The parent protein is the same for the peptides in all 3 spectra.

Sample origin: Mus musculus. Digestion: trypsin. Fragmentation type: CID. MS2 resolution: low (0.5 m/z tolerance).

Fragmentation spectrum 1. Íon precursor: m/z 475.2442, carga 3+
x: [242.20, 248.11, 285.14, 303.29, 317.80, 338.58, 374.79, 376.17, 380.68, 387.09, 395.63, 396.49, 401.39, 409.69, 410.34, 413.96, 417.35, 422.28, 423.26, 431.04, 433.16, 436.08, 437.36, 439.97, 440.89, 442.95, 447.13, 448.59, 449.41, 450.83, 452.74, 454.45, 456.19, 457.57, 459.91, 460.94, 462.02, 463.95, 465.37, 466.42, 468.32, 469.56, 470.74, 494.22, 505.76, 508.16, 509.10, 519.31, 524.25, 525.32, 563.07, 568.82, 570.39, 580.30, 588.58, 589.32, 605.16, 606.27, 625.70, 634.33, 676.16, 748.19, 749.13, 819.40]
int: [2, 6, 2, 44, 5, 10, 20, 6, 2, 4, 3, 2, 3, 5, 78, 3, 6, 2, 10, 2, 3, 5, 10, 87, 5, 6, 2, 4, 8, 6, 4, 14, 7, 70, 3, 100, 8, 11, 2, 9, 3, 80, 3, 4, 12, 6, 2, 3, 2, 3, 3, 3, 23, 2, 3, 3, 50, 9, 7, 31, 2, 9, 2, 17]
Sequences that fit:
1) [TMT6plex]-GFEANAPAFDR (0.99)
Matched peaks:
| m/z | ion |
|---|---|
| 303.29 | y5^2+ |
| 338.58 | y6^2+ |
| 374.79 | b5^2+ |
| 395.63 | y7^2+ |
| 410.34 | b6^2+ |
| 437.36 | y3 |
| 469.56 | precursor-H2O^3+ |
| 508.16 | y4 |
| 509.10 | y4 isotope |
| 605.16 | y5 |
| 606.27 | y5 isotope |
| 634.33 | b4 |
| 748.19 | b5 |
| 749.13 | b5 isotope |
| 819.40 | b6 |

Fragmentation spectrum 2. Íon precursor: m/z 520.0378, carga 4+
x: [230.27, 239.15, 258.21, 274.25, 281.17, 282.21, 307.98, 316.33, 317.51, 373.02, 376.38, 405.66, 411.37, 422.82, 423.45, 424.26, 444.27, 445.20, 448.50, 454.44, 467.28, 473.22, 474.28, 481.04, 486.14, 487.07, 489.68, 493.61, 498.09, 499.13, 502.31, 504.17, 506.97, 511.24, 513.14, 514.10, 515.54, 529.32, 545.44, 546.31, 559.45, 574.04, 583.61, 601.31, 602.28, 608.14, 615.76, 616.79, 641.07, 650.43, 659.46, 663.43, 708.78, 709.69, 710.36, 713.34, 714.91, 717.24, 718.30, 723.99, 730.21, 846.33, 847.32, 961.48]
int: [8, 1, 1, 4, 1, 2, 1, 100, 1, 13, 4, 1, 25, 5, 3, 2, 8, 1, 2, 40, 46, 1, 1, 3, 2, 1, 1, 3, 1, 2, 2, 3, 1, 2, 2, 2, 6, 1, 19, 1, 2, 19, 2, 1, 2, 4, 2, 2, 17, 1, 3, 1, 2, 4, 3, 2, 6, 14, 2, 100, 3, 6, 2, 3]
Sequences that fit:
1) [TMT6plex]-VDASDEDRISEVRK[TMT6plex] (0.99)
Matched peaks:
| m/z | ion |
|---|---|
| 316.33 | y3^2+ |
| 373.02 | y7^3+ |
| 376.38 | y1 |
| 411.37 | y8^3+ |
| 444.27 | b2 |
| 445.20 | b2 isotope |
| 454.44 | y9^3+ |
| 545.44 | y12^3+ |
| 659.46 | b10^2+ |
| 714.91 | b11-H2O^2+ |
| 717.24 | b5 |
| 718.30 | b5 isotope |
| 723.99 | b11^2+ |
| 846.33 | b6 |
| 847.32 | b6 isotope |
| 961.48 | b7 |

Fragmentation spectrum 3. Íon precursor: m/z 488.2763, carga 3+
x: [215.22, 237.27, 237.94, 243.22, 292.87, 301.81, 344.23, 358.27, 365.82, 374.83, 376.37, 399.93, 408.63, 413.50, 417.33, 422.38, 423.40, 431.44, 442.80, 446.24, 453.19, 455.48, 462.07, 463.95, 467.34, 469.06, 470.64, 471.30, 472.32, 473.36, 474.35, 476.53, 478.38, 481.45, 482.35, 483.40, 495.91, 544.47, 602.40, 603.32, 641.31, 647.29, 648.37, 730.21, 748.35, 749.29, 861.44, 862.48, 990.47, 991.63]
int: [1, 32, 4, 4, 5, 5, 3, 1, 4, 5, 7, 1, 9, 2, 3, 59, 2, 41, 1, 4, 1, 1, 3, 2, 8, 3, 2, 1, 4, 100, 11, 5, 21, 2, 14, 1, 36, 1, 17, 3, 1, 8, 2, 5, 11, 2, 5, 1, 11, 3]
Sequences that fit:
1) [TMT6plex]-DSSQTLEPK[TMT6plex] (0.99)
Matched peaks:
| m/z | ion |
|---|---|
| 237.27 | y2^2+ |
| 301.81 | y3^2+ |
| 365.82 | b5-H2O^2+ |
| 374.83 | b5^2+ |
| 376.37 | y1 |
| 408.63 | y5^2+ |
| 422.38 | b6-H2O^2+ |
| 431.44 | b6^2+ |
| 463.95 | y6-H2O^2+ |
| 473.36 | y2 |
| 474.35 | y2 isotope |
| 482.35 | precursor-H2O^3+ |
| 495.91 | b7^2+ |
| 602.40 | y3 |
| 603.32 | y3 isotope |
| 647.29 | b4 |
| 648.37 | b4 isotope |
| 748.35 | b5 |
| 749.29 | b5 isotope |
| 861.44 | b6 |
| 862.48 | b6 isotope |
| 990.47 | b7 |
| 991.63 | b7 isotope |

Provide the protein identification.
Synaptojanin-1 (Synj1, Q8CHC4).